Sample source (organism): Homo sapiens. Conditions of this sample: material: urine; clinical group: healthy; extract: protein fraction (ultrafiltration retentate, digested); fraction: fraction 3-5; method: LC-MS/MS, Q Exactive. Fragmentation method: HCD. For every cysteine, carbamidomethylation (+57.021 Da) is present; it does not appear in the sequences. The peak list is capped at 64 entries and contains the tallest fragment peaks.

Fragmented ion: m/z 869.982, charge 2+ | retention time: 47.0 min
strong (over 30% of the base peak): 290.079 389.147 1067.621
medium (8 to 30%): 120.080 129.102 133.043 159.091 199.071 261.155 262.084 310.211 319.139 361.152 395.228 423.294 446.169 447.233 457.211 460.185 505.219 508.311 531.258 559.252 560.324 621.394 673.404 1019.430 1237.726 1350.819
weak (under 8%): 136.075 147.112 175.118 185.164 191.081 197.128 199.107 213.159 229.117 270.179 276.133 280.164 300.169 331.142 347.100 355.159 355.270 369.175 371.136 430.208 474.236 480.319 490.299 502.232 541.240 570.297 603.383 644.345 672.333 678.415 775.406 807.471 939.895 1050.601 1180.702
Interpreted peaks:
m/z 147.112: y1 +K
m/z 261.155: y2 +N
m/z 447.233: y3 +W
m/z 673.404: y5 +LI
m/z 1067.621: y9
m/z 1180.702: y10 +I
m/z 1237.726: y11 +G
m/z 1350.819: y12 +I
m/z 290.079: b2 +CE
m/z 389.147: b3 +V
m/z 502.232: b4 +I
m/z 559.252: b5 +G
m/z 672.333: b6 +I
m/z 129.102: y1-H2O
m/z 430.208: y3-NH3
m/z 1050.601: y9-NH3
m/z 371.136: b3-H2O
m/z 541.240: b5-H2O
m/z 133.043: a1
m/z 262.084: a2
m/z 361.152: a3
m/z 474.236: a4
m/z 531.258: a5
m/z 644.345: a6
m/z 185.164: int. VI-CO
m/z 197.128: int. PV
m/z 199.107: int. PT
m/z 213.159: int. VI
m/z 229.117: int. EV
m/z 270.179: int. VIG
m/z 300.169: int. IW
m/z 310.211: int. PVL
m/z 395.228: int. PTPV
m/z 423.294: int. PVLI
m/z 508.311: int. PTPVL
m/z 621.394: int. PTPVLI
m/z 159.091: Imm-W
Best candidate: CEVIGIPTPVLIWNK
P(correct): 99%
Close rivals: none in contention
PTMs: only the fixed ones
Formula: C81H131N19O21S
Monoisotopic mass: 1737.9488 Da
Matched intensity: 76%
Cleavages seen: 9 of 14
Species: Homo sapiens
Measured neutral mass: 1737.949 Da